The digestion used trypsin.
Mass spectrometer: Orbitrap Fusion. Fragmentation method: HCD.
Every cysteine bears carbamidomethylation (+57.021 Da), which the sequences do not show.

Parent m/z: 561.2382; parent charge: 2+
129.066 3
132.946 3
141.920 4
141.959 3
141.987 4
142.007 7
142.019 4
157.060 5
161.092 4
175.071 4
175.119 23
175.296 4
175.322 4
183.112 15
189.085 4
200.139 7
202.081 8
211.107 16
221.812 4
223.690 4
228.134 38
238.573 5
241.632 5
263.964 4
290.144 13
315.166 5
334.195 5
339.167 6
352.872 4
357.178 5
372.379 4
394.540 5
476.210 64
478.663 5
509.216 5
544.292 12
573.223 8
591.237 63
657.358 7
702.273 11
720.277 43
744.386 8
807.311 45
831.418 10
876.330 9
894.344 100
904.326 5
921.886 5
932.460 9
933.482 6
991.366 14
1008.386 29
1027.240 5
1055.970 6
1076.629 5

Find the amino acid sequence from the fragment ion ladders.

Neutral mass 1120.462 Da (precursor m/z 561.2382, 2+).

The y-ion series, read from the C-terminus, with a start of 19.018 (water plus a proton):
y1 175.119: +156.101 = R
y2 290.144: +115.025 = D
y 476.210: +186.066 = a gap that may be W, or A + D, or E + G (this step gives no order)
y 591.237: +115.027 = perhaps D
y 720.277: +129.040 = E
y 807.311: +87.034 = S
y 894.344: +87.033 = S
y 1008.386: +114.042 = N
Remaining mass between the last y ion and MH+: 113.08 = L/I

b series, N-terminal residue first, counted from a proton (1.007):
b2 228.134: +227.127 = a gap that may be A + R, or L/I + N, or Q + V (this step gives no order)
b3 315.166: +87.032 = S

Result: LNSSE(115.027 Da)(186.066 Da)DR, incomplete where a mass is shown. L stands for leucine or isoleucine, which have the same mass.

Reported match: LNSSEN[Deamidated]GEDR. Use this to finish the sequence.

N[Deamidated] accounts for the 115.027 gap (calc. 115.027).
GE accounts for the 186.066 gap (calc. 186.064).
The peptide's calculated mass is 1120.463 Da.

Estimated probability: 99%
Assigned peaks: 157.060 is SS-H2O internal, 175.071 is SS internal, 175.119 is y1, 200.139 is a2, 202.081 is NS internal, 211.107 is b2-NH3, 228.134 is b2, 290.144 is y2, 315.166 is b3, 476.210 is y4, 573.223 is y5-H2O, 591.237 is y5, 702.273 is y6-H2O, 720.277 is y6, 807.311 is y7, 876.330 is y8-H2O, 894.344 is y8, 991.366 is y9-NH3, 1008.386 is y9